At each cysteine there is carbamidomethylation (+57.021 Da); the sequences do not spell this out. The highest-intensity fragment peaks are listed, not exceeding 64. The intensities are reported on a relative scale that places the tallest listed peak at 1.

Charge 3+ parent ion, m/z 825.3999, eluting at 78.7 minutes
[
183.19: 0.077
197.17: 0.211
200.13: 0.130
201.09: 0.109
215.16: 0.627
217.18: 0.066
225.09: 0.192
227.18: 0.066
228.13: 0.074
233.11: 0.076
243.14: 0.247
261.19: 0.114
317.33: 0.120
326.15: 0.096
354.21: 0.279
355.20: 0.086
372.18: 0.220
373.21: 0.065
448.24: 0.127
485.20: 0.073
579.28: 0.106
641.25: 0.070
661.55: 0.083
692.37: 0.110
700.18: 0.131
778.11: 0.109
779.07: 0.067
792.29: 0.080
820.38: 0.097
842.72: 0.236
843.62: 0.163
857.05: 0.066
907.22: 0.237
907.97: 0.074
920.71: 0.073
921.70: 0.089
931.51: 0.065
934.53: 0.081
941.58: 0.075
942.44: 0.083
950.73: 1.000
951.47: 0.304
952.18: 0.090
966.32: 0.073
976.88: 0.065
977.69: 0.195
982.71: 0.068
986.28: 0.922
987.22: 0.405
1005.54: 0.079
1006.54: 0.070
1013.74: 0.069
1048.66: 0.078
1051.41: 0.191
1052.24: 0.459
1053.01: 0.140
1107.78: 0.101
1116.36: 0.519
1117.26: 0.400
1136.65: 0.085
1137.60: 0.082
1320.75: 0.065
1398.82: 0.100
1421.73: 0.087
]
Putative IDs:
* EIEMASEERPPAQ[+0.9840]ALEIMMGLK (65%)
* EIEMASEERPPAQALEIMMGLK isolated at M+1 (25%)
The extra dalton could be deamidation or an isotope peak.
Protein's organism: Homo sapiens
Explained peaks under the best match:
* 215.16 = a2
* 225.09 = b2-H2O
* 243.14 = b2
* 317.33 = y3
* 354.21 = b3-H2O
* 355.20 = b3-H2O isotope
* 372.18 = b3
* 373.21 = b3 isotope
* 448.24 = y4
* 485.20 = b4-H2O
* 579.28 = y5
* 692.37 = y6
* 700.18 = y13++
* 934.53 = y8
* 942.44 = y17-NH3++ or y17-H2O++
* 950.73 = y17++
* 977.69 = y18-H2O++
* 986.28 = y18++
* 1005.54 = y9
* 1052.24 = y19++
* 1107.78 = y20-H2O++ or b20++
* 1116.36 = y20++

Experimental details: This one is from Homo sapiens. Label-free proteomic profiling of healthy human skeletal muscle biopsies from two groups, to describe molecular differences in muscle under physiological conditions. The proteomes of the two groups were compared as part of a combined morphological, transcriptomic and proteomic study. Recorded for this sample: material: skeletal muscle biopsy; clinical group: healthy (no neuromuscular disorder); extract: whole tissue protein lysate, tryptic digest. Proteins were digested with trypsin. The mass spectrometer used was Orbitrap Fusion Lumos, with HCD as the fragmentation method. The fragment scans are low resolution (about ±0.5 m/z).